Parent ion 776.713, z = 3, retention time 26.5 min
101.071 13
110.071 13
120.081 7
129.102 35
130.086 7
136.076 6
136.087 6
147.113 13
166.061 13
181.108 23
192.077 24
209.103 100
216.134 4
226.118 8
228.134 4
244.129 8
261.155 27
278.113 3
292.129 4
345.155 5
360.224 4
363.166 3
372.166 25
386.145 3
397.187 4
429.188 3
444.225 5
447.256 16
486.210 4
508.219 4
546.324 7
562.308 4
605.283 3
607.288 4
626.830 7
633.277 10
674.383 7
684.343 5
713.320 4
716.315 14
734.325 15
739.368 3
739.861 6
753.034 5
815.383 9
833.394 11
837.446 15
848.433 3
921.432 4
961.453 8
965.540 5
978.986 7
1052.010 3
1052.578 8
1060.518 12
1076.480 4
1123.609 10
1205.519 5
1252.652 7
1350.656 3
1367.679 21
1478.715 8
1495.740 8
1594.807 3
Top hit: AHYGGFTVQN[+0.9840]EASKYQVSVNK
Probability correct: 0.99
Other candidates: nothing close
Mods: deamidation on N10
Molecular formula: C103H154N28O34
Calculated monoisotopic mass: 2327.1182 Da
Share of listed intensity explained: 87%
Cleavages seen: 20 of 20
Protein match: Fibrinogen beta chain (Fgb, Q8K0E8)
Location: 344-364
Taxon: Mus musculus
Precursor neutral mass: 2327.117 Da
Annotation: 147.113 (y1) | 261.155 (y2) | 360.224 (y3) | 447.256 (y4) | 546.324 (y5) | 674.383 (y6) | 837.446 (y7) | 965.540 (y8) | 1052.578 (y9) | 1123.609 (y10) | 562.308 (y10^2) | 1252.652 (y11) | 626.830 (y11^2) | 1367.679 (y12) | 684.343 (y12^2) | 1495.740 (y13) | 1594.807 (y14) | 848.433 (y15^2) | 978.986 (y18^2) | 1060.518 (y19^2) | 753.034 (y20^3) | 209.103 (b2) | 372.166 (b3) | 429.188 (b4) | 486.210 (b5) | 633.277 (b6) | 734.325 (b7) | 833.394 (b8) | 961.453 (b9) | 1076.480 (b10) | 1205.519 (b11) | 129.102 (y1-H2O) | 130.086 (y1-NH3) | 244.129 (y2-NH3) | 1350.656 (y12-NH3) | 1478.715 (y13-NH3) | 739.368 (y13-H2O^2) | 739.861 (y13-NH3^2) | 1052.010 (y19-NH3^2) | 716.315 (b7-H2O) | 815.383 (b8-H2O) | 181.108 (a2) | 605.283 (a6) | 216.134 (int(SK)) | 228.134 (int(VQ)) | 278.113 (int(YGG)) | 292.129 (int(YQ)) | 363.166 (int(GGFT)) | 101.071 (Imm-Q) | 110.071 (Imm-H) | 120.081 (Imm-F) | 136.076 (Imm-Y)

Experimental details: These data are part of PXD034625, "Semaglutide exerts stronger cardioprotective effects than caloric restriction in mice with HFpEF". Source species: Mus musculus. The sample: material: blood plasma. Digest: trypsin. Dissociation method: HCD.